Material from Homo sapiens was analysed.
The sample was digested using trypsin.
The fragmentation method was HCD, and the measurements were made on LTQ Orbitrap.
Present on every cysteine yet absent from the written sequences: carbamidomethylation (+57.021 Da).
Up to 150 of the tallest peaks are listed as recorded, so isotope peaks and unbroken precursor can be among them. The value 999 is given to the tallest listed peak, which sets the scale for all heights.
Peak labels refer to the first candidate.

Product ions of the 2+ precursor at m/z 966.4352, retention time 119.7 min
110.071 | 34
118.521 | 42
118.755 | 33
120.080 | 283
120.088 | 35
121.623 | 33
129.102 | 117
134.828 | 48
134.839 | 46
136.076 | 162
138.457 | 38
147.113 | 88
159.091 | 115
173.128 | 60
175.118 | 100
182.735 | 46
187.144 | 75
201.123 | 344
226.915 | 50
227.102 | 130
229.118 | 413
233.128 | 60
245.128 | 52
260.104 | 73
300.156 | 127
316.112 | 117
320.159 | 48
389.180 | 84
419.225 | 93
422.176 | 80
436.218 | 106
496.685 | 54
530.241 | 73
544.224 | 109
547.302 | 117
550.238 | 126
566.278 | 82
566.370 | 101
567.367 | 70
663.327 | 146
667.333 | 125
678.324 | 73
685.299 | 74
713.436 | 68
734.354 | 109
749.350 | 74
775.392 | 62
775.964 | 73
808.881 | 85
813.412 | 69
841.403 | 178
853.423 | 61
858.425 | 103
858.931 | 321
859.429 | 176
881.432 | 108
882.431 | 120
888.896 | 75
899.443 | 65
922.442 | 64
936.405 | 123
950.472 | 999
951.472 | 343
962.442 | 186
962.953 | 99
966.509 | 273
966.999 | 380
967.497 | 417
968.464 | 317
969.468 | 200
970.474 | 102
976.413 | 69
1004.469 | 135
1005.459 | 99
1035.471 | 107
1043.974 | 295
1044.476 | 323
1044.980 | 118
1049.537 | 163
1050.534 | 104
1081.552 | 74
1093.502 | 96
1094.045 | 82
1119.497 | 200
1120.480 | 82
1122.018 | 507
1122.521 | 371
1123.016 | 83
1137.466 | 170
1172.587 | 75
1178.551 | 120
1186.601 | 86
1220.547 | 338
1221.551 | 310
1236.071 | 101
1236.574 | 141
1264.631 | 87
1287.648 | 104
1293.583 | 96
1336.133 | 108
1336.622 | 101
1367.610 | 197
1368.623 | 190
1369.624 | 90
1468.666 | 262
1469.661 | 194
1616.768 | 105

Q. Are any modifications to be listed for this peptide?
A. No, there is none to report.

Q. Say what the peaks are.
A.
y1	175.12
y4	547.30
y6	841.40
y7	1004.47
y8	1119.50
y9	1220.55
y10	1367.61
y11	1468.67
imm(F)	120.08
imm(Y)	136.08
imm(W)	159.09
y9 isotope	1221.55
y10 isotope	1368.62
y10 2nd isotope	1369.62
y11 isotope	1469.66

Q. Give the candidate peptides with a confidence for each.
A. ATSGFTFTDYYMSWVR
Probability: 0.99

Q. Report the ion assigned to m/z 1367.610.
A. The signal at m/z 1367.610 is annotated y10: the last 10 residues (FTDYYMSWVR), charge 1+.

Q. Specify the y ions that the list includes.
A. y1, y4, y6, y7, y8, y9, y10 and y11.

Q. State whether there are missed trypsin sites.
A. Missed sites: 0.

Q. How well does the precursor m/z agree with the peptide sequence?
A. Calculation gives m/z 966.4353, hence an error of -0.1 ppm.